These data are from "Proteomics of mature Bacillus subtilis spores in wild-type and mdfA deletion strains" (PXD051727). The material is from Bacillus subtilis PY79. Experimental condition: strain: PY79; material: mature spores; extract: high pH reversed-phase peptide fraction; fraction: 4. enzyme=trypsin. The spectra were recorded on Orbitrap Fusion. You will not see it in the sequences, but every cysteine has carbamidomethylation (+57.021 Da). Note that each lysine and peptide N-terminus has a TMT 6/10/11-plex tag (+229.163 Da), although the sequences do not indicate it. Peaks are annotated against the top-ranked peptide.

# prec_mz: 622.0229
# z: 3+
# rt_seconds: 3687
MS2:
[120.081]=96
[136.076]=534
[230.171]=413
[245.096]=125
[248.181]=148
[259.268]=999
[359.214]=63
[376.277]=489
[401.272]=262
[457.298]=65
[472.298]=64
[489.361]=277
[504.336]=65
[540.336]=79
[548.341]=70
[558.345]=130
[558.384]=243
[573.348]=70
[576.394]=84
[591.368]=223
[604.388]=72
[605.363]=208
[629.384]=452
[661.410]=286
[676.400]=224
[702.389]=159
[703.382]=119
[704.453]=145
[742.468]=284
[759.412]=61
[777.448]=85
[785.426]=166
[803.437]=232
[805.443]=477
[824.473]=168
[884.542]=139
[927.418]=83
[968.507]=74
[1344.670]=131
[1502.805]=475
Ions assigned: 376.277 [y1]; 230.171 [intact tag]; 803.437 [b5]; 591.368 [y3]; 785.426 [b5-H2O]; 702.389 [b4]; 704.453 [y4]; 884.542 [y6-CH4SO]; 573.348 [b3]; 504.336 [y2]; 472.298 [b2]; 359.214 [b1]
Candidate: EITETIPM(+15.99)ISQK [99%]
Modified residues: oxidation on M8
Calculated monoisotopic mass: 1863.0429 Da
Precursor mass error: +2.1 ppm
Explained intensity: 26%
Bonds covered: 9 of 11
Species: Bacillus subtilis
Observed mass: 1863.047 Da